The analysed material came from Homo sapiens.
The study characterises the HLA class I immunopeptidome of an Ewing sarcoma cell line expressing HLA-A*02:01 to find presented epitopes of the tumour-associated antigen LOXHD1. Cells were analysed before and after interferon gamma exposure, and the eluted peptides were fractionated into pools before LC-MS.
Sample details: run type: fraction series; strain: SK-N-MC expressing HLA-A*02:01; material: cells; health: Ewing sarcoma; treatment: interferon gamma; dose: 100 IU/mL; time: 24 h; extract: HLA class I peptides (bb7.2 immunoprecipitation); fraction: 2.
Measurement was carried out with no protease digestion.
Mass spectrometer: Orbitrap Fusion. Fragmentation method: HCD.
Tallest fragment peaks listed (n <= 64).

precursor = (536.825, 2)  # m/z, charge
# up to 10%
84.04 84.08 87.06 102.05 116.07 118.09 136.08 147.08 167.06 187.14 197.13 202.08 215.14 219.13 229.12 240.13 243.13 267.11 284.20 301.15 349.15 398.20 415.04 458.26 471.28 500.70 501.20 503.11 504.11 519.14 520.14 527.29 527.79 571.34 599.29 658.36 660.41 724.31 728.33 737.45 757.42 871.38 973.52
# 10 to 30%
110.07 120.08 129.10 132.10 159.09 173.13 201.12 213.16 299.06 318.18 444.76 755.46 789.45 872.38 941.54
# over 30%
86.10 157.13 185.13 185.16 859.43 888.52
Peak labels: 84.04 is imm E-H2O | 84.08 is imm K-NH3 | 86.10 is imm L/I | 102.05 is imm E | 132.10 is y1 | 157.13 is a2 | 159.09 is imm W | 185.13 is b2 | 185.16 is int(LV-CO) | 187.14 is int(TL-CO) | 197.13 is int(TL-H2O) | 201.12 is int(VE-CO) | 213.16 is int(LV) | 215.14 is int(TL) | 229.12 is int(VE) | 284.20 is b3 | 318.18 is y2 | 444.76 is y7++ | 458.26 is int(VEKT) | 471.28 is b8++ | 660.41 is y5 | 737.45 is b7-H2O | 755.46 is b7 | 789.45 is y6 | 888.52 is y7 | 941.54 is b8
Likeliest peptide: ALVEKTLWL (99%)
PTMs: none; Molecular formula: C52H85N11O13; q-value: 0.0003; From protein: Dihydroxyacetone phosphate acyltransferase (GNPAT, O15228); Neutral mass: 1071.635 Da; Residues the ladder does not order: A1-L2, K5-L7